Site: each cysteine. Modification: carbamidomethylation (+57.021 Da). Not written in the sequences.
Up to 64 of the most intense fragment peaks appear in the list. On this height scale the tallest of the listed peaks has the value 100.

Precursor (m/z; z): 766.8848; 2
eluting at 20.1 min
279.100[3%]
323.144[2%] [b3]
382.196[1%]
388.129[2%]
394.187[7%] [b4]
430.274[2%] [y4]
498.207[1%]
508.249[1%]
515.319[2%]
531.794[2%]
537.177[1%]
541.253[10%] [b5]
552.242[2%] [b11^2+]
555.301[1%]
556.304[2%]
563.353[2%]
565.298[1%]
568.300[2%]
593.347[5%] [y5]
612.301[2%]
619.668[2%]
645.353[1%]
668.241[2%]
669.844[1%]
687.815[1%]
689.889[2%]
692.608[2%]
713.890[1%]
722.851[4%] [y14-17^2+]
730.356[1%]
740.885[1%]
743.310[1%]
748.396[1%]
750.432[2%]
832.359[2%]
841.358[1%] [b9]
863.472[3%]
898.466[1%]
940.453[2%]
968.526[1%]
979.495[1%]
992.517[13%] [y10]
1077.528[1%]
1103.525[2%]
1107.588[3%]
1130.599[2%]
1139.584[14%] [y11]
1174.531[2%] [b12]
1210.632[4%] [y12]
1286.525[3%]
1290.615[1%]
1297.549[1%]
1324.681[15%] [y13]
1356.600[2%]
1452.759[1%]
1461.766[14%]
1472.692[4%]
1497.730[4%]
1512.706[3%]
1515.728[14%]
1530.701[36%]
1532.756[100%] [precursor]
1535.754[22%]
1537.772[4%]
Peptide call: AHNAFGGEGVYAIAR
Certainty: 99%
Molecular formula: C68H101N21O20
Theoretical neutral mass: 1531.7532 Da
From protein: Proprotein convertase subtilisin/kexin type 9 (PCSK9, Q8NBP7)
Location: 511-525
Organism: Homo sapiens
Neutral mass: 1531.755 Da

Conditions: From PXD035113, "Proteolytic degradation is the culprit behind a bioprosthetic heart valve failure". The specimen is from Homo sapiens. Protein cleavage by trypsin. MS instrument: maXis.